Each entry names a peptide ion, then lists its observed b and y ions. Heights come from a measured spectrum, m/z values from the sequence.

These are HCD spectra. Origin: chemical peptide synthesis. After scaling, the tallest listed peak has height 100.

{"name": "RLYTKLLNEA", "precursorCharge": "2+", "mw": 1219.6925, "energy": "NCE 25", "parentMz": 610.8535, "mz_values": [219.098, 270.192, 333.140, 388.245, 433.256, 444.787, 446.225, 501.808, 534.303, 559.309, 566.330, 662.398, 687.404, 775.482, 788.451, 888.567, 1064.599], "intensity_values": [9, 3, 30, 2, 10, 12, 14, 21, 13, 6, 100, 24, 3, 32, 2, 54, 3], "ion": ["y2", "b2", "y3", "b6^2+", "b3", "b7^2+", "y4", "b8^2+", "b4", "y5", "b9^2+", "b5", "y6", "b6", "y7", "b7", "y9"]}

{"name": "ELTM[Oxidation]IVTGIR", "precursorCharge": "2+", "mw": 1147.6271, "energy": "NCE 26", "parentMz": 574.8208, "mz_values": [175.119, 243.134, 288.203, 344.182, 345.224, 403.234, 446.272, 453.758, 491.217, 510.300, 545.341, 604.301, 658.425, 703.370, 804.417, 805.460, 906.508, 974.523], "intensity_values": [19, 24, 3, 4, 32, 17, 70, 85, 8, 7, 100, 6, 65, 3, 3, 33, 42, 2], "ion": ["y1", "b2", "y2", "b3", "y3", "y7^2+", "y4", "y8^2+", "b4", "y9^2+", "y5", "b5", "y6", "b6", "b7", "y7", "y8", "b9"]}

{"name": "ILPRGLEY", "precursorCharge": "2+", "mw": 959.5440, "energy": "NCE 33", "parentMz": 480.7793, "mz_values": [182.081, 227.175, 319.169, 367.695, 637.330, 650.435, 734.383, 779.477, 847.467], "intensity_values": [13, 9, 1, 3, 2, 2, 100, 7, 6], "ion": ["y1", "b2", "y5^2+", "y6^2+", "y5", "b6", "y6", "b7", "y7"]}

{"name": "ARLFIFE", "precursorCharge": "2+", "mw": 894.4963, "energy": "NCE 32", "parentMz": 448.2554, "mz_values": [148.060, 228.146, 295.129, 341.230, 488.298, 601.382, 748.450], "intensity_values": [57, 7, 32, 6, 61, 100, 25], "ion": ["y1", "b2", "y2", "b3", "b4", "b5", "b6"]}

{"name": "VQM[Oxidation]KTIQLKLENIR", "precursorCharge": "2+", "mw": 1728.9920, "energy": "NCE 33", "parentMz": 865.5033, "mz_values": [175.119, 228.134, 288.203, 375.170, 402.246, 503.265, 507.309, 531.289, 563.851, 604.312, 614.375, 644.373, 678.422, 717.396, 751.940, 772.468, 815.969, 845.455, 885.552, 958.539, 1013.610, 1126.694, 1227.742, 1328.761, 1355.837, 1502.872], "intensity_values": [27, 80, 11, 19, 31, 9, 2, 29, 4, 17, 9, 52, 21, 8, 28, 54, 10, 3, 54, 3, 93, 71, 100, 2, 30, 6], "ion": ["y1", "b2", "y2", "b3", "y3", "b4", "y8^2+", "y4", "y9^2+", "b5", "y10^2+", "y5", "y11^2+", "b6", "y12^2+", "y6", "y13^2+", "b7", "y7", "b8", "y8", "y9", "y10", "b11", "y11", "y12"]}

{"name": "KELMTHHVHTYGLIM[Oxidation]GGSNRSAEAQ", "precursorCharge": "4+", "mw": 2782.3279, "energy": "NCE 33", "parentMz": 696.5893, "mz_values": [147.076, 218.114, 258.145, 371.229, 439.221, 478.903, 502.269, 516.598, 557.285, 562.243, 603.317, 607.809, 622.311, 661.326, 675.328, 689.340, 717.851, 740.376, 774.393, 789.388, 813.067, 830.935, 856.081, 862.401, 877.435, 879.760, 904.453, 919.423, 976.444, 1123.480], "intensity_values": [100, 32, 3, 2, 4, 6, 3, 2, 8, 2, 3, 6, 3, 3, 6, 9, 41, 7, 57, 4, 4, 21, 23, 5, 7, 7, 4, 5, 24, 5], "ion": ["y1", "y2", "b2", "b3", "b7^2+", "b12^3+", "b4", "b13^3+", "b9^2+", "y11^2+", "b5", "b10^2+", "b16^3+", "y6", "y13^2+", "b11^2+", "b12^2+", "b6", "b13^2+", "b21^3+", "b22^3+", "b14^2+", "b23^3+", "y8", "b7", "b24^3+", "b15^2+", "y9", "y10", "y11"]}

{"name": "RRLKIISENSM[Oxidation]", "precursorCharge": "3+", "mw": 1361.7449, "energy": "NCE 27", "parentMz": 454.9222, "mz_values": [166.053, 253.085, 334.240, 367.128, 390.782, 434.298, 498.819, 555.841, 599.357], "intensity_values": [46, 26, 1, 1, 5, 4, 26, 100, 46], "ion": ["y1", "y2", "b5^2+", "y3", "b6^2+", "b7^2+", "b8^2+", "b9^2+", "b10^2+"]}

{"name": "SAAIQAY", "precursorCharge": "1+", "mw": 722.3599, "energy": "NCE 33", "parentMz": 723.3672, "mz_values": [159.076, 182.081, 230.114, 253.118, 343.198, 381.177, 471.256, 542.293], "intensity_values": [23, 27, 100, 3, 24, 8, 6, 6], "ion": ["b2", "y1", "b3", "y2", "b4", "y3", "b5", "b6"]}

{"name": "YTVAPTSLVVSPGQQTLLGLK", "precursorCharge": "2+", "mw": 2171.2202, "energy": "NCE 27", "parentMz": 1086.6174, "mz_values": [147.113, 260.197, 265.118, 317.218, 364.187, 430.302, 435.224, 532.277, 543.386, 633.324, 644.434, 720.356, 772.493, 833.440, 869.509, 900.551, 905.028, 932.509, 954.562, 957.573, 1031.577, 1054.625, 1118.609, 1141.658, 1240.726, 1339.794, 1452.878, 1539.911, 1640.958, 1738.011, 1809.048], "intensity_values": [3, 2, 12, 18, 24, 9, 31, 3, 5, 6, 4, 5, 5, 13, 44, 2, 14, 14, 1, 5, 9, 92, 6, 100, 66, 43, 13, 7, 3, 42, 3], "ion": ["y1", "y2", "b2", "y3", "b3", "y4", "b4", "b5", "y5", "b6", "y6", "b7", "y7", "b8", "y17^2+", "y8", "y18^2+", "b9", "y19^2+", "y9", "b10", "y10", "b11", "y11", "y12", "y13", "y14", "y15", "y16", "y17", "y18"]}

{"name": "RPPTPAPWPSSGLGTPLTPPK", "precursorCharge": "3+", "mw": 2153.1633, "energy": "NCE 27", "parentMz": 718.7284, "mz_values": [147.113, 171.113, 244.166, 275.161, 310.679, 326.705, 341.218, 359.206, 377.229, 442.266, 452.245, 500.772, 544.288, 587.804, 616.315, 620.352, 626.351, 652.403, 672.857, 701.367, 717.404, 719.390, 751.891, 753.451, 767.917, 810.472, 856.960, 903.484, 907.483, 923.556, 980.578, 1067.609, 1087.568, 1154.642, 1174.600, 1231.622, 1251.694, 1437.774, 1502.775], "intensity_values": [3, 2, 5, 1, 4, 4, 57, 29, 2, 4, 16, 13, 6, 3, 8, 48, 64, 21, 12, 6, 5, 68, 6, 8, 6, 44, 2, 100, 5, 10, 18, 14, 5, 14, 3, 9, 24, 2, 3], "ion": ["y1", "y3^2+", "y2", "b5^2+", "b6^2+", "y6^2+", "y3", "b7^2+", "y7^2+", "y4", "b8^2+", "b9^2+", "b10^2+", "b11^2+", "b12^2+", "b6", "y13^2+", "y6", "b13^2+", "b14^2+", "b7", "y14^2+", "b15^2+", "y7", "y15^2+", "y8", "b17^2+", "b8", "b18^2+", "y9", "y10", "y11", "b10", "y12", "b11", "b12", "y13", "y14", "b15"]}

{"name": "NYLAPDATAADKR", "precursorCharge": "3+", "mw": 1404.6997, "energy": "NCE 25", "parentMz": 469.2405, "mz_values": [175.119, 278.114, 303.214, 366.704, 391.198, 424.217, 462.235, 472.743, 489.278, 508.262, 560.315, 564.804, 646.336, 661.363, 732.400, 847.427, 944.480], "intensity_values": [1, 14, 12, 4, 10, 3, 1, 100, 3, 55, 5, 38, 2, 5, 4, 4, 8], "ion": ["y1", "b2", "y2", "y7^2+", "b3", "y8^2+", "b4", "y9^2+", "y4", "y10^2+", "y5", "y11^2+", "y12^2+", "y6", "y7", "y8", "y9"]}

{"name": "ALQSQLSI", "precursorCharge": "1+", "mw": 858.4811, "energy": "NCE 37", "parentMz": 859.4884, "mz_values": [132.102, 185.128, 219.134, 313.187, 332.218, 400.219, 460.277, 528.278, 641.362], "intensity_values": [5, 97, 28, 100, 6, 54, 1, 8, 5], "ion": ["y1", "b2", "y2", "b3", "y3", "b4", "y4", "b5", "b6"]}